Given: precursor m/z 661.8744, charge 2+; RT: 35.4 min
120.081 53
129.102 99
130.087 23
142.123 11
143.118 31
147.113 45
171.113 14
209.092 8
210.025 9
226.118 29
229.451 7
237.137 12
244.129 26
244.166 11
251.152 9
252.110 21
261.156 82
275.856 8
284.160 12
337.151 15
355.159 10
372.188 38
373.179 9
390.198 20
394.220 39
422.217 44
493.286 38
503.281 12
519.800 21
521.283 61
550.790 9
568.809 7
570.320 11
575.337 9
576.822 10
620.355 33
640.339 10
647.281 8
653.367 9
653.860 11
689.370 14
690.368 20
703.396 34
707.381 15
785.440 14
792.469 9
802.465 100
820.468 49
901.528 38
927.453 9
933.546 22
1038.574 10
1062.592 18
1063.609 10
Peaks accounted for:
- 129.102: y1-H2O
- 130.087: y1-NH3
- 143.118: a2
- 147.113: y1
- 171.113: b2
- 237.137: int. HV
- 244.129: y2-NH3
- 252.110: int. NH
- 261.156: y2
- 372.188: y3-H2O
- 390.198: y3
- 394.220: a4
- 422.217: b4
- 493.286: a5
- 503.281: y4
- 519.800: y9++
- 521.283: b5
- 576.822: y10++
- 620.355: b6
- 653.367: parent-NH3++
- 689.370: b7-H2O
- 703.396: y6
- 707.381: b7
- 785.440: y7-NH3
- 792.469: a8
- 802.465: y7
- 820.468: b8
- 901.528: y8
- 933.546: b9
- 1062.592: b10
Match: GLNHVVSLIENK (99%)
PTMs: none | Molecular formula: C58H99N17O18 | Monoisotopic mass: 1321.7354 Da | Precursor mass error: -0.9 ppm | Explained intensity: 76% | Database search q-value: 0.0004 | From protein: Large ribosomal subunit protein eL8B (RPL8B, P29453) | Protein's organism: Saccharomyces cerevisiae | Neutral mass: 1321.734 Da | Residues the ladder does not order: G1-L2

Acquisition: The study covers Escherichia coli and Saccharomyces cerevisiae. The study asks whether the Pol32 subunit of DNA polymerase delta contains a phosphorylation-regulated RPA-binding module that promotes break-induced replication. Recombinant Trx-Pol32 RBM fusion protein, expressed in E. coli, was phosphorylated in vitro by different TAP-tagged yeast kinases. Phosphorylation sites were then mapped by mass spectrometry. Conditions of this sample: material: recombinant Trx-Pol32 RBM (aa 248-264) fusion protein expressed in E. coli; treatment: in vitro kinase reaction with TAP-tagged Cka2. Protease: trypsin. Instrument = Orbitrap Exploris 480; fragmentation = HCD.